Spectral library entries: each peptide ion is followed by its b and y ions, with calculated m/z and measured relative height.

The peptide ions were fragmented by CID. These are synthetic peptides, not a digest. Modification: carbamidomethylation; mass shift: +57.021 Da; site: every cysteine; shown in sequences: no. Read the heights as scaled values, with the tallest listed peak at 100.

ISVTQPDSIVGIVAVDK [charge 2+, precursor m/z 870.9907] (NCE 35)
262.14, 1.0 (y2)
361.21, 1.0 (y3)
401.24, 3.0 (b4)
432.25, 7.0 (y4)
500.81, 2.0 (y10++)
529.30, 10.0 (b5)
531.31, 10.0 (y5)
606.85, 2.0 (y12++)
626.35, 1.0 (b6)
644.40, 2.0 (y6)
670.87, 2.0 (y13++)
701.42, 10.0 (y7)
721.40, 5.0 (y14++)
741.38, 2.0 (b7)
770.93, 4.0 (y15++)
800.49, 7.0 (y8)
814.45, 2.0 (y16++)
828.41, 2.0 (b8)
913.57, 1.0 (y9)
941.49, 1.0 (b9)
1000.60, 4.0 (y10)
1040.56, 3.0 (b10)
1097.58, 1.0 (b11)
1115.63, 2.0 (y11)
1210.67, 4.0 (b12)
1212.68, 100.0 (y12)
1309.74, 2.0 (b13)
1340.74, 8.0 (y13)
1380.77, 2.0 (b14)
1441.79, 3.0 (y14)
1479.84, 2.0 (b15)
1594.87, 1.0 (b16)

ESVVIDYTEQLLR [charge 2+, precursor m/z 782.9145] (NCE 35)
288.20, 13.0 (y2)
316.15, 5.0 (b3)
401.29, 15.0 (y3)
415.22, 14.0 (b4)
528.30, 11.0 (b5)
529.35, 17.0 (y4)
575.81, 3.0 (y9++)
625.34, 15.0 (y10++)
643.33, 7.0 (b6)
658.39, 22.0 (y5)
674.88, 6.0 (y11++)
718.39, 4.0 (y12++)
759.44, 32.0 (y6)
806.39, 6.0 (b7)
907.44, 5.0 (b8)
922.50, 31.0 (y7)
1036.48, 5.0 (b9)
1037.53, 100.0 (y8)
1150.61, 66.0 (y9)
1164.54, 7.0 (b10)
1249.68, 23.0 (y10)
1277.63, 17.0 (b11)
1348.75, 2.0 (y11)
1390.71, 17.0 (b12)

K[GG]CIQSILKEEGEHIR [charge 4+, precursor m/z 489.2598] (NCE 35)
175.12, 9.0 (y1)
185.44, 3.0 (y4+++)
202.09, 1.0 (b2++)
204.45, 2.0 (y5+++)
213.13, 16.0 (y3++)
247.46, 4.0 (y6+++)
258.63, 3.0 (b3++)
277.66, 3.0 (y4++)
288.20, 17.0 (y2)
290.48, 1.0 (y7+++)
306.17, 32.0 (y5++)
322.66, 5.0 (b4++)
333.17, 5.0 (y8+++)
362.54, 11.0 (b8+++)
366.18, 5.0 (b5++)
370.69, 28.0 (y6++)
403.18, 18.0 (b2)
405.56, 6.0 (b9+++)
408.56, 18.0 (y10+++)
422.72, 9.0 (b6++)
425.26, 25.0 (y3)
435.21, 11.0 (y7++)
437.57, 12.0 (y11+++)
448.57, 6.0 (b10+++)
467.58, 12.0 (b11+++)
479.26, 15.0 (b7++)
480.26, 83.0 (y12+++)
499.26, 25.0 (y8++)
510.59, 2.0 (b12+++)
516.26, 14.0 (b3)
517.95, 32.0 (y13+++)
543.31, 4.0 (b8++)
554.30, 4.0 (y4)
555.80, 100.0 (y9++)
571.30, 29.0 (y14+++)
593.97, 9.0 (b14+++)
607.83, 14.0 (b9++)
611.33, 14.0 (y5)
612.34, 36.0 (y10++)
644.32, 9.0 (b4)
655.86, 91.0 (y11++)
672.35, 11.0 (b10++)
700.86, 5.0 (b11++)
719.89, 11.0 (y12++)
731.35, 12.0 (b5)
740.37, 8.0 (y6)
765.39, 7.0 (b12++)
776.43, 3.0 (y13++)
833.91, 2.0 (b13++)
844.43, 6.0 (b6)
856.44, 9.0 (y14++)
869.41, 11.0 (y7)
957.52, 2.0 (b7)
997.51, 2.0 (y8)

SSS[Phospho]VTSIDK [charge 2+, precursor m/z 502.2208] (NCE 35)
147.11, 6.0 (y1)
175.07, 21.0 (b2)
262.14, 15.0 (y2)
331.69, 2.0 (y6++)
342.07, 6.0 (b3)
375.22, 5.0 (y3)
415.19, 11.0 (y7++)
441.14, 2.0 (b4)
458.70, 18.0 (y8++)
462.26, 35.0 (y4)
542.19, 5.0 (b5)
563.30, 100.0 (y5)
629.22, 5.0 (b6)
662.37, 21.0 (y6)
742.30, 5.0 (b7)
829.37, 47.0 (y7)
857.33, 5.0 (b8)

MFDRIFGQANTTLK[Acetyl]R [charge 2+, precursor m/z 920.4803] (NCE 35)
345.22, 2.0 (y2)
394.14, 1.0 (b3)
434.21, 1.0 (b7++)
458.31, 2.0 (y3)
515.79, 1.0 (y9++)
533.76, 2.0 (b9++)
550.24, 8.0 (b4)
559.36, 3.0 (y4)
645.86, 2.0 (y11++)
660.40, 4.0 (y5)
663.33, 3.0 (b5)
723.91, 100.0 (y12++)
748.37, 2.0 (b13++)
774.45, 8.0 (y6)
781.43, 4.0 (y13++)
810.40, 7.0 (b6)
833.42, 2.0 (b14++)
845.48, 11.0 (y7)
854.96, 2.0 (y14++)
867.42, 4.0 (b7)
973.54, 4.0 (y8)
995.48, 6.0 (b8)
1030.56, 18.0 (y9)
1066.51, 4.0 (b9)
1177.63, 22.0 (y10)
1180.56, 5.0 (b10)
1281.60, 2.0 (b11)
1290.72, 11.0 (y11)
1382.65, 5.0 (b12)
1495.74, 5.0 (b13)
1665.84, 11.0 (b14)

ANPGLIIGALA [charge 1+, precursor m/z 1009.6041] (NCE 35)
557.37, 2.0 (y6)
566.33, 7.0 (b6)
679.41, 10.0 (b7)
736.44, 9.0 (b8)
807.47, 43.0 (b9)
824.52, 16.0 (y9)
920.56, 100.0 (b10)

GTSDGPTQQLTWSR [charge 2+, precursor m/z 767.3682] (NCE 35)
262.15, 25.0 (y2)
361.14, 6.8 (b4)
418.16, 3.4 (b5)
448.23, 60.2 (y3)
515.21, 1.1 (b6)
549.28, 100.0 (y4)
558.79, 13.6 (y9++)
587.30, 48.9 (y10++)
616.26, 4.5 (b7)
644.82, 28.4 (y11++)
662.36, 45.5 (y5)
688.33, 62.5 (y12++)
738.86, 1.1 (y13++)
744.32, 14.8 (b8)
790.42, 68.2 (y6)
872.37, 11.4 (b9)
918.48, 22.7 (y7)
985.46, 27.3 (b10)
1019.53, 6.8 (y8)
1086.51, 22.7 (b11)
1116.58, 42.0 (y9)
1173.60, 36.4 (y10)
1272.59, 22.7 (b12)
1288.63, 4.5 (y11)
1359.62, 5.7 (b13)
1375.66, 2.3 (y12)

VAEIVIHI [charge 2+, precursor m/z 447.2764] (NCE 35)
132.10, 2.0 (y1)
171.11, 39.0 (b2)
241.16, 2.0 (y4++)
269.16, 13.0 (y2)
300.16, 25.0 (b3)
362.22, 13.0 (y6++)
382.24, 50.0 (y3)
397.74, 3.0 (y7++)
413.24, 22.0 (b4)
481.31, 48.0 (y4)
512.31, 16.0 (b5)
594.40, 38.0 (y5)
625.39, 6.0 (b6)
723.44, 100.0 (y6)
762.45, 14.0 (b7)
794.48, 14.0 (y7)